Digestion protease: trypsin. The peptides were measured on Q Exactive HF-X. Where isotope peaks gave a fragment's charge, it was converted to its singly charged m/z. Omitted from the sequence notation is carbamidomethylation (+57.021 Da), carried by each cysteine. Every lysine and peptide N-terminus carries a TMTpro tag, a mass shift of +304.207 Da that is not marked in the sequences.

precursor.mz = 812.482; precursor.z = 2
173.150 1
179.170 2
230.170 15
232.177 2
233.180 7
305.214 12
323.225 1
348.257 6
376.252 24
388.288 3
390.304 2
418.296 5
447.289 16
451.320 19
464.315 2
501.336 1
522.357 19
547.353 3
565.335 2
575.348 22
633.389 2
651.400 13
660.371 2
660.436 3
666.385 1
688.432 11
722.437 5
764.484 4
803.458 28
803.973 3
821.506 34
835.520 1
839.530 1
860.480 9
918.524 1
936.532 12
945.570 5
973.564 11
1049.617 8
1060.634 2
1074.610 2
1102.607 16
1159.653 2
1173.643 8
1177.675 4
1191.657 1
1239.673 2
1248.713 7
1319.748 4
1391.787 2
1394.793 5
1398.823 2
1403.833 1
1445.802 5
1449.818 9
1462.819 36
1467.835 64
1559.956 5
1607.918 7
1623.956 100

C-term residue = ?
Lysine, i.e. K.

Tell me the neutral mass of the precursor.
The m/z less the proton mass (1.00728), all multiplied by 2, is 1622.949 Da.

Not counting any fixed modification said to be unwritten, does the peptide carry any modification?
No, there is none to report.

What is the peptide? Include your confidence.
1. AAQLDGLEAK 99%

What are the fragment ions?
451.320 is y1+, 522.357 is y2+, 651.400 is y3+, 764.484 is y4+, 821.506 is y5+, 936.532 is y6+, 1049.617 is y7+, 1177.675 is y8+, 1248.713 is y9+, 376.252 is b1+, 447.289 is b2+, 575.348 is b3+, 688.432 is b4+, 803.458 is b5+, 860.480 is b6+, 973.564 is b7+, 1102.607 is b8+, 1173.643 is b9+, 633.389 is y3-H2O+, 918.524 is y6-H2O+, 348.257 is a1+, 547.353 is a3+, 660.436 is a4+, 945.570 is a7+, 1074.610 is a8+, 803.973 is precursor-NH3++, 1623.956 is precursor+, 305.214 is whole tag

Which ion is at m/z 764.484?
Assignment for m/z 764.484: y4+, i.e. the last 4 residues (LEAK), charge 1+.

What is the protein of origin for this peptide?
Laminin subunit beta-2-like (LOC103065111, A0A9F2R7Z9), residues 447 to 456.

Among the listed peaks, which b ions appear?
b1, b2, b3, b4, b5, b6, b7, b8 and b9.

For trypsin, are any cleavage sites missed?
No.